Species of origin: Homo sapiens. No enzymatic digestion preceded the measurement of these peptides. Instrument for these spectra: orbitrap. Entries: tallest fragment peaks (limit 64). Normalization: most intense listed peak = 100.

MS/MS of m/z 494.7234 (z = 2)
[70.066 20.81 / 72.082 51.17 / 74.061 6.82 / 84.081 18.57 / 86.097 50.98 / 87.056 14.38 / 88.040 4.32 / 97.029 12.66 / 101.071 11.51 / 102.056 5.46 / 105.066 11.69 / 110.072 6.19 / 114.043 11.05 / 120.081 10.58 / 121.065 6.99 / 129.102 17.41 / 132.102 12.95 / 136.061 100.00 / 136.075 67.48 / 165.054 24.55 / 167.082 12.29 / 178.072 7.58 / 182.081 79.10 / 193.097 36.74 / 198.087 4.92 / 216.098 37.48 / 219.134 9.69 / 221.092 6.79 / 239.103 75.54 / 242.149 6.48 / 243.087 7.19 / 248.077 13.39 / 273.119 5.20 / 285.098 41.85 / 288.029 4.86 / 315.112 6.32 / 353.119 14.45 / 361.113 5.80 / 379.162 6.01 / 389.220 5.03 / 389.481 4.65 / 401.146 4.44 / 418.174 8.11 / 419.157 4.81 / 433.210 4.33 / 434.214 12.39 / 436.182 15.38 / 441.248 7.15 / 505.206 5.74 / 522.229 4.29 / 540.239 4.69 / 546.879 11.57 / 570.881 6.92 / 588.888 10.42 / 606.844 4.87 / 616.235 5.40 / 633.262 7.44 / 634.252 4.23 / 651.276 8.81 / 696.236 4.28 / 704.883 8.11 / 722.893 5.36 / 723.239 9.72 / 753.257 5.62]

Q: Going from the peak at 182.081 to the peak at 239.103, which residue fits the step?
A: Peak-to-peak difference 57.022; matches glycine (G), residue mass 57.021.

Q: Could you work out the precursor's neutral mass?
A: Take the m/z, subtract 1.00728, multiply what remains by 2, and you get 987.432 Da.

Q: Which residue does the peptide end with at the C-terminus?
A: Tyrosine (Y)

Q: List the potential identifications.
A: SQYGSQVGY [near certain, 99%]

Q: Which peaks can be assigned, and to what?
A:
y1	182.08
y2	239.10
b2	216.10
b3	379.16
b4	436.18
b6	651.28
y2-H2O	221.09
b2-H2O	198.09
b4-H2O	418.17
b4-NH3	419.16
b5-H2O	505.21
b6-H2O	633.26
b6-NH3	634.25
int. GSQ	273.12
imm V	72.08
imm Q	101.07
imm Y	136.08